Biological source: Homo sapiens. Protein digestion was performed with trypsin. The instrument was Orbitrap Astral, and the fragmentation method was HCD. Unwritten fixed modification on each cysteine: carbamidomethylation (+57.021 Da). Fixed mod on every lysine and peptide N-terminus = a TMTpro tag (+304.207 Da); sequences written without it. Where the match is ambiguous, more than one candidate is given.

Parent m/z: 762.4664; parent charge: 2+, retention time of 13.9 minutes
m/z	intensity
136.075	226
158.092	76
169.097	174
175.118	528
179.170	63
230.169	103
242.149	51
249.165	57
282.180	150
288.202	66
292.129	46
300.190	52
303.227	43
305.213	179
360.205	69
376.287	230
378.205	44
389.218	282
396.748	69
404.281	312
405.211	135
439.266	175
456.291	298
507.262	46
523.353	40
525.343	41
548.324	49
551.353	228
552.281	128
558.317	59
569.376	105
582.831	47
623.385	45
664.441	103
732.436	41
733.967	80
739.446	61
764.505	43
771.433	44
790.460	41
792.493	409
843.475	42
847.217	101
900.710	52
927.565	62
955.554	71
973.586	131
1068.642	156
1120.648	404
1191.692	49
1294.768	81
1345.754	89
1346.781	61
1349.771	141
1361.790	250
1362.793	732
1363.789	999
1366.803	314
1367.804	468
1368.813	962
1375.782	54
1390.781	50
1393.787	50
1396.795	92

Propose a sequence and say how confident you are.
VFLQYLPAIR (confidence 99%)

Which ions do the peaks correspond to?
136.08 immonium Y; 158.09 y1-NH3; 175.12 y1; 282.18 int(LPA); 288.20 y2; 305.21 cleaved tag; 376.29 a1; 389.22 int(FLQ); 404.28 b1; 405.21 int(LQY); 439.27 y4-NH3; 456.29 y4; 523.35 a2; 551.35 b2; 552.28 int(FLQY); 569.38 y5; 664.44 b3; 732.44 y6; 792.49 b4; 843.48 y7-NH3; 927.57 a5; 955.55 b5; 973.59 y8; 1068.64 b6; 1120.65 y9

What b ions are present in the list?
b1, b2, b3, b4, b5 and b6.

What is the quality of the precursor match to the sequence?
We calculate m/z 762.4671, so the error is -0.9 ppm.

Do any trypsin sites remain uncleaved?
None.

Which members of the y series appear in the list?
y1, y2, y4, y5, y6, y8 and y9.